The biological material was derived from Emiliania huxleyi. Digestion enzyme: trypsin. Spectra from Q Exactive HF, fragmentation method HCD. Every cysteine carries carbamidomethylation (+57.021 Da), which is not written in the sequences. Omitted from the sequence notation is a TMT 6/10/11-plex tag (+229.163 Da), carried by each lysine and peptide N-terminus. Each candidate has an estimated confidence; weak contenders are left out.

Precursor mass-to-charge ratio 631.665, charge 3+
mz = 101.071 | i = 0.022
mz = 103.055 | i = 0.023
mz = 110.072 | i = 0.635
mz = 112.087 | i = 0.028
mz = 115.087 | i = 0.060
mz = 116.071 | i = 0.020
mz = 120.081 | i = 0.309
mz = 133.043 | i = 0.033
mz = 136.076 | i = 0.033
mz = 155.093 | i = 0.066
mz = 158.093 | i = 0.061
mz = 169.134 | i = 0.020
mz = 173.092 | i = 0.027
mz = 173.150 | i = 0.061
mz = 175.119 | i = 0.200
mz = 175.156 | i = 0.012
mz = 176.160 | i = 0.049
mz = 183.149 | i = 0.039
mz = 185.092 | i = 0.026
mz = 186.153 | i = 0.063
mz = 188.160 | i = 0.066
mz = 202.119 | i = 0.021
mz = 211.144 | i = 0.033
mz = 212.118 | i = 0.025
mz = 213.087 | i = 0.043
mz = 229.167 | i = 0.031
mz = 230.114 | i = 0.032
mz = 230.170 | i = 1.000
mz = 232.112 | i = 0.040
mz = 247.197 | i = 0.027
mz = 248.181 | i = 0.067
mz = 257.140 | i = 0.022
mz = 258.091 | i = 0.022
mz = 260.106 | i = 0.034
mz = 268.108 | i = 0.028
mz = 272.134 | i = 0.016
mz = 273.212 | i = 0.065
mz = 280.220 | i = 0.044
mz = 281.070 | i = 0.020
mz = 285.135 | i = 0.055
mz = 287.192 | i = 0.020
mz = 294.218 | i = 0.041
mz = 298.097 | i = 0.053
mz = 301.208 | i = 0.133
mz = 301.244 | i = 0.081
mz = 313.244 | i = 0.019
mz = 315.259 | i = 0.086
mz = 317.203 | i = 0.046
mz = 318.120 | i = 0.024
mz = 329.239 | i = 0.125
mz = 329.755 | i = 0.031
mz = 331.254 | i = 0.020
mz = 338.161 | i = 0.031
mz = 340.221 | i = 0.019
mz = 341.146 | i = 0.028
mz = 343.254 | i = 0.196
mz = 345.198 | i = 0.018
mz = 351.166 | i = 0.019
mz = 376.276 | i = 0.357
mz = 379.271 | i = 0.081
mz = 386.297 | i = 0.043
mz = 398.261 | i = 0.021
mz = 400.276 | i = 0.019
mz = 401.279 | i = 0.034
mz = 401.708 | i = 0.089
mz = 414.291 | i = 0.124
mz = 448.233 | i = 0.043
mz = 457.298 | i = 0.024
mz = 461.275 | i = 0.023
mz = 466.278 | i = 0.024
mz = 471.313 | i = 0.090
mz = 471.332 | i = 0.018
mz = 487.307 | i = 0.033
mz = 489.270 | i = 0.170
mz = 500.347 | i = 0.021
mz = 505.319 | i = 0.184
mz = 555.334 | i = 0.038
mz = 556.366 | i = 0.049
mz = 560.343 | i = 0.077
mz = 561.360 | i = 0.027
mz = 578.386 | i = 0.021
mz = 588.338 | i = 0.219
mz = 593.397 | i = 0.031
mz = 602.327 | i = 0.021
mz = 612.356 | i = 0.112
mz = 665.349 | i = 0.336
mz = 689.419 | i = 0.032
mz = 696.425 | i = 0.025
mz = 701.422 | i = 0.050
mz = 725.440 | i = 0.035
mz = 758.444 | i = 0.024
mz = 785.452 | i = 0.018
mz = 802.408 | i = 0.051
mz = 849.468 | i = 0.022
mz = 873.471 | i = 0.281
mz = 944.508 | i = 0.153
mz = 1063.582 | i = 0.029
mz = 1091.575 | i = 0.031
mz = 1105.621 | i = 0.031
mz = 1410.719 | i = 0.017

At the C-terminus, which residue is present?
Lysine, K.

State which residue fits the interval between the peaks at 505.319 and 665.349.
Taking the difference yields 160.030, in agreement with cysteine (C) with carbamidomethylation, residue mass 160.031.

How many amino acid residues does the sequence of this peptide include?
Number of residues: 12.

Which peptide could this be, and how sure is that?
VCVLGDAFHCEK, probability 0.99

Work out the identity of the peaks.
y1 = 376.276 | y2 = 505.319 | y3 = 665.349 | y4 = 802.408 | y4++ = 401.708 | b1 = 329.239 | b2 = 489.270 | b3 = 588.338 | b4 = 701.422 | b5 = 758.444 | b6 = 873.471 | b7 = 944.508 | b8 = 1091.575 | y2-H2O = 487.307 | a1 = 301.244 | a2 = 461.275 | a3 = 560.343 | a8 = 1063.582 | internal-CV-CO = 232.112 | internal-FH-CO = 257.140 | internal-CV = 260.106 | internal-FH = 285.135 | internal-HC = 298.097 | imm H = 110.072 | imm F = 120.081 | imm C(cam) = 133.043 | tag ion = 230.170

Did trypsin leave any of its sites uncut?
None.

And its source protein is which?
Ribosomal protein (EHUX00137_LOCUS31524, A0A7S3T3G7), residues 74 to 85 (shared; other genes: 4).